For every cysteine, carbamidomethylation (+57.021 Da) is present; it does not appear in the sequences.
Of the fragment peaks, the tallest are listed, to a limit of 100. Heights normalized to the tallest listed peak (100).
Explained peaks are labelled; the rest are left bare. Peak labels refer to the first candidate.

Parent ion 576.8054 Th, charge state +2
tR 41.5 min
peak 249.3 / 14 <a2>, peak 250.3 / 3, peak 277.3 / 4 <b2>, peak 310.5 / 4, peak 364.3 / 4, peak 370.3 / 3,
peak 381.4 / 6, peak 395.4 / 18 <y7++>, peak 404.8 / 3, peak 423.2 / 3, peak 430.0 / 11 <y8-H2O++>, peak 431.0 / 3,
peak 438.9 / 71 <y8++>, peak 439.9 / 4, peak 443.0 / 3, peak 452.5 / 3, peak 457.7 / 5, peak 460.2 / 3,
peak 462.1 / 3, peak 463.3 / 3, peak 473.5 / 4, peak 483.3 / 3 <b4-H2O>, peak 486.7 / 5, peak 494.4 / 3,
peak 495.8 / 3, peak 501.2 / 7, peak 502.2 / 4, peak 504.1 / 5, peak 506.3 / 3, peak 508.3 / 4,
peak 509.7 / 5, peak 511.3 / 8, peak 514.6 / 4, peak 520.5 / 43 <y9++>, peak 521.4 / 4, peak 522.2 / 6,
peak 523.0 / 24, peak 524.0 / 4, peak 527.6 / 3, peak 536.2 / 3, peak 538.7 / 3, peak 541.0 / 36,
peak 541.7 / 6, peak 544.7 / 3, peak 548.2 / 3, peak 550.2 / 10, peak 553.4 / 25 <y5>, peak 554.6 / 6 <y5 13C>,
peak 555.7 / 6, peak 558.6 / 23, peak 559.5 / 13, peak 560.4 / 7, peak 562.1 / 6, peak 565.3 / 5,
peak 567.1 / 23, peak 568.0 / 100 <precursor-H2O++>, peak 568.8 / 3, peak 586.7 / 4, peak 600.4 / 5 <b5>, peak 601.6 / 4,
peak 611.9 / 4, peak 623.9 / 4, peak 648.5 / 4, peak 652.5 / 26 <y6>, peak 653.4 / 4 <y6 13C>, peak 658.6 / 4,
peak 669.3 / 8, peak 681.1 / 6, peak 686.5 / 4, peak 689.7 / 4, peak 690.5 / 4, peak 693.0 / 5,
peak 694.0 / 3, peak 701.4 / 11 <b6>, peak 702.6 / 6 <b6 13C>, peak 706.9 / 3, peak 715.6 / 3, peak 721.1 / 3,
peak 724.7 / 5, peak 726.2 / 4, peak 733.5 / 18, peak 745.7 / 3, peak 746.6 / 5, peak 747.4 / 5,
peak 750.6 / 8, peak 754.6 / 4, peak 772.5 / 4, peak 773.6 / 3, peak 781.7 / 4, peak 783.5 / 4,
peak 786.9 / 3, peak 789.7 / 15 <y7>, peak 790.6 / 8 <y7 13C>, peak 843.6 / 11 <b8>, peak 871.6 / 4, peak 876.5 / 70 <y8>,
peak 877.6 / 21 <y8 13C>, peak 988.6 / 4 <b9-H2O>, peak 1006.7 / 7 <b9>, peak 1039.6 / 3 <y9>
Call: IYSHVTAAYK
Confidence: 99%
PTMs: none | Calculated monoisotopic mass: 1151.5975 Da | Explained intensity: 52% | Cleavages seen: 8 of 9 | From protein: Cytoglobin (Cygb, Q9CX80) | Taxon: Mus musculus | Measured neutral mass: 1151.596 Da

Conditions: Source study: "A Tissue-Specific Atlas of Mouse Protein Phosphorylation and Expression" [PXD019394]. The analysed material came from Mus musculus. Conditions of this sample: run type: fraction series; material: brain; extract: whole proteome, in-gel tryptic digest; fraction: 11. Enzymatic digestion was performed using trypsin. Acquired on LTQ Orbitrap with CID. Fragments were measured at unit resolution, so match them within 0.5 m/z.